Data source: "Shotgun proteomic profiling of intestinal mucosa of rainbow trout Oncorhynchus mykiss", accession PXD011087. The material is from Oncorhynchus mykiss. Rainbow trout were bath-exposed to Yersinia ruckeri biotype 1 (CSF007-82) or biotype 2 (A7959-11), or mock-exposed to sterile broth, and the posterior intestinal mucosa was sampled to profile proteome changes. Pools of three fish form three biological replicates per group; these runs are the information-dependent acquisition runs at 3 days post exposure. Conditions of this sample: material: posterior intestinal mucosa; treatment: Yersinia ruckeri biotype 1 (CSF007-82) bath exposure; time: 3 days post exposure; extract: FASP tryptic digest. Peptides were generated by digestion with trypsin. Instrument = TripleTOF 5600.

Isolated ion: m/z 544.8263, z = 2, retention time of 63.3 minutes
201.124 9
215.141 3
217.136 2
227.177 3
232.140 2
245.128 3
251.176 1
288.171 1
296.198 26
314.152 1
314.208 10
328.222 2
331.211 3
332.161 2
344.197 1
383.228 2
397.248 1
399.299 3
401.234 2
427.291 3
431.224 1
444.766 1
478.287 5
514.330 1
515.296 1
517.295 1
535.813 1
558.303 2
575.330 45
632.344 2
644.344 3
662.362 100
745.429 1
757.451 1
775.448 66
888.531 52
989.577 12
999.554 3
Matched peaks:
232.140  y2+ +GR
331.211  y3+ +V
575.330  y5+ +PF
288.171  y5++
662.362  y6+ +S
775.448  y7+ +I
888.531  y8+ +L
444.766  y8++
989.577  y9+ +T
201.124  b2+ +VT
314.208  b3+ +L
427.291  b4+ +I
514.330  b5+ +S
558.303  y5-NH3+
644.344  y6-H2O+
296.198  b3-H2O+
399.299  a4+
535.813  prec-H2O++
215.141  internal-TL
227.177  internal-LI
245.128  internal-PF
314.152  internal-SPF-H2O
328.222  internal-TLI
332.161  internal-SPF
344.197  internal-PFV
Top hit: VTLISPFVGR
Reliability: 99%
PTMs: none; Chemical formula: C51H85N13O13; Theoretical neutral mass: 1087.6390 Da; Share of listed intensity explained: 94%; Cleavages seen: 7 of 9; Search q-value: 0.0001; Neutral mass: 1087.638 Da